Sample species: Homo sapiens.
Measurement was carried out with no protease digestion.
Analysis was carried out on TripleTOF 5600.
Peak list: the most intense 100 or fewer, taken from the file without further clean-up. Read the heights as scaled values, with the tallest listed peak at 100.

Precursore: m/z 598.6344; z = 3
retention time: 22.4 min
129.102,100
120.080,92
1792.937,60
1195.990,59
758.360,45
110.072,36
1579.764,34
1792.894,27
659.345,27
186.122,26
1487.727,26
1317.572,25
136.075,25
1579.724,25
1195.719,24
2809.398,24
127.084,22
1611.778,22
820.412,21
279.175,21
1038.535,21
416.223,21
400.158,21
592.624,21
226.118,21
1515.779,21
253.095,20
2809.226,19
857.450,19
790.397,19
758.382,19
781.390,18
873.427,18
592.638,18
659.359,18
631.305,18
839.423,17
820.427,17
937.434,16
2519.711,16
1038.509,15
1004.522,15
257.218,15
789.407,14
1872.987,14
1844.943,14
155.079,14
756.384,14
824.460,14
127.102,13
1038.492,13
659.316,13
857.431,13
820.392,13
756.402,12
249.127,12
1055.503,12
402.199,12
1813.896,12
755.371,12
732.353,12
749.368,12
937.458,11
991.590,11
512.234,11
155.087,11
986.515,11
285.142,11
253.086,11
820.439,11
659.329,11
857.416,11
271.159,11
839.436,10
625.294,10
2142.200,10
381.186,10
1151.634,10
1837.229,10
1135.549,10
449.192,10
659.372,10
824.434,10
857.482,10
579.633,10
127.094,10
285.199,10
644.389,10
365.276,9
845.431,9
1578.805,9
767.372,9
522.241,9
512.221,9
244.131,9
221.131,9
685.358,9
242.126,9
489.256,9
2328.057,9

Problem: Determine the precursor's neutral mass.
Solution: Taking the proton mass 1.00728 off the m/z and then multiplying by 3 gives 1792.881 Da.

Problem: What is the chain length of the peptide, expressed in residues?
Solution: The peptide has 16 residues.

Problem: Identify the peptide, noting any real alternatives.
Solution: GPSSDKALTFMKDHFL
Match probability: 99%

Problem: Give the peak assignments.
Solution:
mz,ion
110.072,imm H
120.080,imm F
127.084,a2
155.079,b2
279.175,y2
381.186,internal KDH
400.158,internal DHF
402.199,internal SDKA
416.223,y3
512.234,internal MKDH
522.241,internal FMKD
579.633,y15+++
592.638,parent-H2O+++
625.294,b7-H2O
659.345,y5
749.368,b14-H2O++
756.384,b8
758.360,b14++
790.397,y6
820.412,y14++
839.423,b9-H2O
857.431,b9
937.458,y7
986.515,b10-H2O
1004.522,b10
1038.509,y8
1135.549,b11
1151.634,y9
1487.727,a14
1515.779,b14